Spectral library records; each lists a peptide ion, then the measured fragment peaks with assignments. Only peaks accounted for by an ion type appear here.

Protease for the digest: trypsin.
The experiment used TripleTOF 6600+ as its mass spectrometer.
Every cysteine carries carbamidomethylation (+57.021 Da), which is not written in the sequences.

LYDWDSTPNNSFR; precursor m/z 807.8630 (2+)
136.075=16 "imm(Y)"
175.119=6 "y1"
249.160=45 "a2"
274.117=13 "int DW-CO"
277.152=16 "b2"
302.115=13 "int DW"
392.184=48 "b3"
550.269=11 "a4"
578.258=13 "b4"
693.291=12 "b5"
734.359=100 "y6"
780.325=23 "b6"
835.405=32 "y7"
881.361=10 "b7"
922.421=29 "y8"
1019.457=8 "y9-H2O"
1037.468=97 "y9"
1206.511=6 "b10"
1223.539=30 "y10"
1321.562=3 "y11-NH3"
1338.580=78 "y11"
Assignment confidence: 99%

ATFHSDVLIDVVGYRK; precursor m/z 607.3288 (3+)
110.070=17 "imm(H)"
129.102=17 "y1-H2O"
136.076=17 "imm(Y)"
457.220=17 "b4"
492.754=25 "b9++"
523.297=70 "y4"
622.370=100 "y5"
721.434=50 "y6"
750.914=25 "y13++"
758.342=92 "b7"
836.468=25 "y7"
871.421=67 "b8"
949.557=34 "y8"
1099.547=33 "b10"
1198.594=33 "b11"
Assignment confidence: 99%

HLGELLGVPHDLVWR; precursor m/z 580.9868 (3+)
159.089=23 "imm(W)"
223.157=23 "a2"
251.151=54 "b2"
284.199=46 "int LLG"
452.747=15 "y7-H2O++"
663.380=31 "b6"
688.377=38 "y5"
720.405=31 "b7"
802.449=23 "y14++"
819.477=64 "b8"
825.436=31 "y6"
922.490=100 "y7"
1078.578=23 "y9"
Assignment confidence: 99%

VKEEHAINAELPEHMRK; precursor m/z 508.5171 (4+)
110.070=15 "imm(H)"
347.676=35 "b6++"
455.744=76 "y7++"
623.314=52 "b5"
644.668=87 "y16+++"
700.360=35 "y5"
797.411=87 "y6"
992.523=15 "b9"
1039.540=15 "y8"
1224.615=100 "y10"
Assignment confidence: 99%